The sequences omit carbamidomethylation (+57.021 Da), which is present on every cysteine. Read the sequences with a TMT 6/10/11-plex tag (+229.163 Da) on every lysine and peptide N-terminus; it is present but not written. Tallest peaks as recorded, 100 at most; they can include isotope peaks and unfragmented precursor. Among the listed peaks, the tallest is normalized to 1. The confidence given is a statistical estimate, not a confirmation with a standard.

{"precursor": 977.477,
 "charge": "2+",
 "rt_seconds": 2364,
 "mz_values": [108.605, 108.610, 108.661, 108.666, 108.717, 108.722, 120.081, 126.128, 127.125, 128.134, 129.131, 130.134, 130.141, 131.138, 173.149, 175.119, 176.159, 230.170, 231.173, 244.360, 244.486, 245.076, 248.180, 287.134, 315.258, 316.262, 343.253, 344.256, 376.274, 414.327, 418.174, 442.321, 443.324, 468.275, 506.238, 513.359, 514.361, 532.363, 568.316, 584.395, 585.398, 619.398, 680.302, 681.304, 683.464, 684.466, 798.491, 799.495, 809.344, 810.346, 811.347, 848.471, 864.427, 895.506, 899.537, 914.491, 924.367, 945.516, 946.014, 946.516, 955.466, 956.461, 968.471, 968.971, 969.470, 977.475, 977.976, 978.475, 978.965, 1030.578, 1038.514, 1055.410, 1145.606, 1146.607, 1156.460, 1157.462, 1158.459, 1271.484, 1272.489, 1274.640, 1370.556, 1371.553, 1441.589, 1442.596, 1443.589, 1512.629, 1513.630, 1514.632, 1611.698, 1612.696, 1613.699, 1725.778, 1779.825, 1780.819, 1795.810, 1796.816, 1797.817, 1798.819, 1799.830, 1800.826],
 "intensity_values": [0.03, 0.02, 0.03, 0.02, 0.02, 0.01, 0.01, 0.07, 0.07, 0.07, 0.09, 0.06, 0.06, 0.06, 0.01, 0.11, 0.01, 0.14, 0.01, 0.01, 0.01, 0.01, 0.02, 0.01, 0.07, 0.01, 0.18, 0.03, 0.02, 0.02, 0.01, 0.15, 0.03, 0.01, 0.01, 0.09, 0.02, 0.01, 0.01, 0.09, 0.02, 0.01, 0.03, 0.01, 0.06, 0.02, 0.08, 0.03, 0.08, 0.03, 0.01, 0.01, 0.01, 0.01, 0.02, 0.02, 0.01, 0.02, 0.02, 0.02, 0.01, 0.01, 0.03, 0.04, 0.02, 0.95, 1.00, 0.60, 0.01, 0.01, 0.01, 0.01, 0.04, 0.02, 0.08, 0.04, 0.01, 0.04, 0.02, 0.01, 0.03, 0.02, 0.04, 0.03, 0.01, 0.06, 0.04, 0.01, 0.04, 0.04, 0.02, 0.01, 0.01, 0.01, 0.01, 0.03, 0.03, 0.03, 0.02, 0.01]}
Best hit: LVAAVDTMDESSAMER
Certainty: high
Also possible: n/a
Mods: only the fixed ones | Bonds covered: 12 of 15 | Precursor neutral mass: 1952.939 Da | Order not shown by the fragments: A13-E15
Labelled peaks: 175.119 y1, 506.238 y4, 680.302 y6, 809.344 y7, 924.367 y8, 1055.410 y9, 1156.460 y10, 1271.484 y11, 1370.556 y12, 1441.589 y13, 1512.629 y14, 1611.698 y15, 343.253 b1, 442.321 b2, 513.359 b3, 584.395 b4, 683.464 b5, 798.491 b6, 899.537 b7, 1030.578 b8, 1145.606 b9, 1274.640 b10, 1779.825 b15, 287.134 y2-NH3, 418.174 y3-NH3, 315.258 a1, 414.327 a2, 968.471 p-H2O^2, 977.475 p^2, 245.076 int DE, 230.170 cleaved tag, 126.128 reporter ion, 127.125 reporter ion, 128.134 reporter ion, 129.131 reporter ion, 130.134 reporter ion, 130.141 reporter ion, 131.138 reporter ion, 231.173 cleaved tag M+1, 316.262 a1 M+1, 344.256 b1 M+1, 443.324 b2 M+1, 514.361 b3 M+1, 585.398 b4 M+1, 681.304 y6 M+1, 684.466 b5 M+1, 799.495 b6 M+1, 810.346 y7 M+1, 811.347 y7 M+2, 968.971 p-H2O^2 M+1, 969.470 p-H2O^2 M+2, 977.976 p^2 M+1, 978.475 p^2 M+2, 1146.607 b9 M+1, 1157.462 y10 M+1, 1158.459 y10 M+2, 1272.489 y11 M+1, 1371.553 y12 M+1, 1442.596 y13 M+1, 1443.589 y13 M+2, 1513.630 y14 M+1, 1514.632 y14 M+2, 1612.696 y15 M+1, 1613.699 y15 M+2, 1780.819 b15 M+1

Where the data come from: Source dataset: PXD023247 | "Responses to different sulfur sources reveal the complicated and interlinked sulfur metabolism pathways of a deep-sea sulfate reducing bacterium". The sample analysed here came from Oceanidesulfovibrio marinus. The sample: run type: fraction series; strain: CS1; material: cells. Protease for the digest: trypsin. MS2 spectra: HCD, acquired on Q Exactive Plus.